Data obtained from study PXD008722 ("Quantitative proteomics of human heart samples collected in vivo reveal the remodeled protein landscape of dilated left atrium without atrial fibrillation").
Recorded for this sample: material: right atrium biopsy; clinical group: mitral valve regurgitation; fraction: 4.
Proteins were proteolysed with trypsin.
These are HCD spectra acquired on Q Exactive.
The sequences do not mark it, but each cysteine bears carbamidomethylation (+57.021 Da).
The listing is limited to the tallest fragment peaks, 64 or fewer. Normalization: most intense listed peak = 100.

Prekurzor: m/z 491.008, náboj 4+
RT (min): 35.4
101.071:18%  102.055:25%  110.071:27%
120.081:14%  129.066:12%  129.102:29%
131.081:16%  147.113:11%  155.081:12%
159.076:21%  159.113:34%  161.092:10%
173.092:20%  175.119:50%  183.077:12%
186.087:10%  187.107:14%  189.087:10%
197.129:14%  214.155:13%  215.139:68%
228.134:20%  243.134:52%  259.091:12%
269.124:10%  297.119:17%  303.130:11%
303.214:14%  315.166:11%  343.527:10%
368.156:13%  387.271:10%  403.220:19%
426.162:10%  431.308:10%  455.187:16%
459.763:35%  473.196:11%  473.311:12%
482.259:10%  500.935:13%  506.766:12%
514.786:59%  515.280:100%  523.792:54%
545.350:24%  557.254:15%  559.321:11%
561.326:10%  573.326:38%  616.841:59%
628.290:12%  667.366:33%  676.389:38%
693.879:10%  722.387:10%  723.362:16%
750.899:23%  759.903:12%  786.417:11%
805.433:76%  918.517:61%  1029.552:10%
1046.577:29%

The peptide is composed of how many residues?
Residue count: 18.

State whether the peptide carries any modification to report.
Negative.

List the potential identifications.
LEEAGGATSVQIEMNKKR, 99%

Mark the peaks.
{"101.071": "imm(Q)", "102.055": "imm(E)", "129.066": "AG internal", "155.081": "AT-H2O internal", "159.113": "SV-CO internal", "161.092": "TS-CO internal", "173.092": "AT internal", "175.119": "y1", "186.087": "AGG internal", "187.107": "SV internal", "189.087": "TS internal", "215.139": "a2", "228.134": "VQ internal", "243.134": "b2", "259.091": "EE internal", "303.214": "y2", "315.166": "SVQ internal", "403.220": "y6^2+", "431.308": "y3", "459.763": "y7^2+", "514.786": "y8-H2O^2+", "515.280": "y8-NH3^2+", "523.792": "y8^2+", "545.350": "y4", "557.254": "b6", "573.326": "y9^2+", "616.841": "y10^2+", "628.290": "b7", "667.366": "y11^2+", "676.389": "y5", "693.879": "y12-H2O^2+", "722.387": "y13-H2O^2+", "750.899": "y14-H2O^2+", "759.903": "y14^2+", "786.417": "y15-H2O^2+", "805.433": "y6", "918.517": "y7", "1029.552": "y8-NH3", "1046.577": "y8"}